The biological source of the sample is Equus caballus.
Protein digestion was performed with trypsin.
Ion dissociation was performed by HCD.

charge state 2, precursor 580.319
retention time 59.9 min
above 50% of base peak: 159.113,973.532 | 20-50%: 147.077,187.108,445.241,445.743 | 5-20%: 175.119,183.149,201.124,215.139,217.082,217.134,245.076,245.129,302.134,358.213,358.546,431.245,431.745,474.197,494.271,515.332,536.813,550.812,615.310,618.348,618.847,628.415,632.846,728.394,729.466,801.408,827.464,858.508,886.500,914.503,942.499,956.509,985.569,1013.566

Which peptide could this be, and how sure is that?
SVDETLRLVQ
How sure: confident, 99%
Also possible: none

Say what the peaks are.
m/z 159.113: a2
m/z 973.532: y8
m/z 147.077: y1
m/z 187.108: b2
m/z 729.466: y6
m/z 858.508: y7
m/z 801.408: b7
m/z 628.415: y5
m/z 914.503: b8
m/z 985.569: a9
m/z 886.500: a8
m/z 215.139: TL internal
m/z 515.332: y4
m/z 217.082: DE-CO internal
m/z 245.076: DE internal
m/z 956.509: y8-NH3
m/z 302.134: b3
m/z 1013.566: b9